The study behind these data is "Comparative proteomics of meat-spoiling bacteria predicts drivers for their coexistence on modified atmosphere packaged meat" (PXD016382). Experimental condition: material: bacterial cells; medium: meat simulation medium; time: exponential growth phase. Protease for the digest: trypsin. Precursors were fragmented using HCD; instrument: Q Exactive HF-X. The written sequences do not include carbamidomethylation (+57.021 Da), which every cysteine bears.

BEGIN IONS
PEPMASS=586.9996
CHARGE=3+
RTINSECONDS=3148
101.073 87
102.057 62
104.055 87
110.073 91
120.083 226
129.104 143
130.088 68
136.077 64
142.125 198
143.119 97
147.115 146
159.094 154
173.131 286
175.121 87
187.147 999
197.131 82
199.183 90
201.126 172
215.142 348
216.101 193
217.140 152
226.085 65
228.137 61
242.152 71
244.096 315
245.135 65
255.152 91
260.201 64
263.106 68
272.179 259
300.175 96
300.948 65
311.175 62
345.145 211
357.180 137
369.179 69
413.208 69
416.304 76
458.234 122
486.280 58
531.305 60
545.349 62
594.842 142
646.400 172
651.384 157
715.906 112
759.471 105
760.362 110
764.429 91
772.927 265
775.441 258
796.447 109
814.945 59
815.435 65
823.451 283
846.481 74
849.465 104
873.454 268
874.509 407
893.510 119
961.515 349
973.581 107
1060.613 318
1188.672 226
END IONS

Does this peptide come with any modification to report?
No, none.

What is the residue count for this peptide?
Residue count: 15.

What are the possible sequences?
ITNEIQSVVETELRK (high, 99%)

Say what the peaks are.
101.073: imm(Q) | 102.057: imm(E) | 129.104: y1-H2O | 130.088: y1-NH3 | 147.115: y1 | 187.147: a2 | 197.131: b2-H2O | 215.142: b2 | 216.101: internal TN | 226.085: internal NE-H2O | 242.152: internal IQ | 244.096: internal NE | 311.175: b3-H2O | 345.145: internal TNE | 357.180: internal NEI | 416.304: y3 | 458.234: b4 | 545.349: y4 | 594.842: y10 2+ | 646.400: y5 | 651.384: y11 2+ | 715.906: y12 2+ | 772.927: y13 2+ | 775.441: y6 | 814.945: y14-NH3 2+ | 823.451: y14 2+ | 874.509: y7 | 973.581: y8 | 1060.613: y9 | 1188.672: y10